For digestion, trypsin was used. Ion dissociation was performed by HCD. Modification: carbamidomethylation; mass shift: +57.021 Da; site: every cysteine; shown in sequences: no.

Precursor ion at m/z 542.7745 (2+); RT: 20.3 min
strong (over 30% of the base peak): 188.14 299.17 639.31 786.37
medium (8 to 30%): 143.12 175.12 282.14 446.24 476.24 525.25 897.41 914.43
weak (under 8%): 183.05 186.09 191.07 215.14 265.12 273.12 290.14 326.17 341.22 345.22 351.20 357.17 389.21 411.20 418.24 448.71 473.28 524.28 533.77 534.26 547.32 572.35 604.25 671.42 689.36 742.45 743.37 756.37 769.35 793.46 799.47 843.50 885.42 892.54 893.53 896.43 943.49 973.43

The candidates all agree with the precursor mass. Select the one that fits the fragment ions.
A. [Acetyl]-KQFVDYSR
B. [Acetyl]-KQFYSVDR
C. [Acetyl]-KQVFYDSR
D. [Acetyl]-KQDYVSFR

Answer: B
Series b and y, matched ions: 6 for A, 9 for B, 4 for C and 4 for D.

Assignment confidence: highly likely, 85%
Could also be: K[Acetyl]QFYSVDR	less likely, 10%
Marked peaks (top candidate): a1+ at 143.12, y1+ at 175.12, y2-NH3+ at 273.12, b2-NH3+ at 282.14, y2+ at 290.14, b2+ at 299.17, y3+ at 389.21, a3+ at 418.24, b3+ at 446.24, y7-H2O++ at 448.71, y4+ at 476.24, precursor-H2O++ at 533.77, precursor-NH3++ at 534.26, y5+ at 639.31, y6-NH3+ at 769.35, y6+ at 786.37, y7-H2O+ at 896.43, y7-NH3+ at 897.41, y7+ at 914.43